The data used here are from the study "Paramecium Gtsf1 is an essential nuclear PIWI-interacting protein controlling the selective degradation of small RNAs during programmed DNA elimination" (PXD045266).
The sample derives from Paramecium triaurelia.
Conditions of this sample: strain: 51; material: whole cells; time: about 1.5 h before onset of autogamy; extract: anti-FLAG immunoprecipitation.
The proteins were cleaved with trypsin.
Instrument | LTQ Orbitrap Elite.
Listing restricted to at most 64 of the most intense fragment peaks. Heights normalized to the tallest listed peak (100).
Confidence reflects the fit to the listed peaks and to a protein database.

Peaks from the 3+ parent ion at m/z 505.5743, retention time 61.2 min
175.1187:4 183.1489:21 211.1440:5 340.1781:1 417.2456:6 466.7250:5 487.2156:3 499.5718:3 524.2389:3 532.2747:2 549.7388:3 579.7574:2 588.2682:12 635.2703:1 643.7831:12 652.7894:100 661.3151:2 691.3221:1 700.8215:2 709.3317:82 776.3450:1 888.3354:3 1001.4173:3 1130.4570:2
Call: PIEQDRDEDLER
Conf.: firm
Close rivals: -
Calculated mass: 1513.7009 Da
Mass error: +0.1 ppm
Matched intensity: 95%
Bond coverage: 10 of 11
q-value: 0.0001
Termini: one end was not made by the enzyme
Explained peaks: y1 (175.1187), a2 (183.1489), b2 (211.1440), y3 (417.2456), y7(2+) (466.7250), prec-H2O(3+) (499.5718), y8(2+) (524.2389), y4 (532.2747), b9(2+) (549.7388), y9-NH3(2+) (579.7574), y9(2+) (588.2682), y10-H2O(2+) (643.7831), y10(2+) (652.7894), y5 (661.3151), y11-NH3(2+) (700.8215), y11(2+) (709.3317), y6 (776.3450)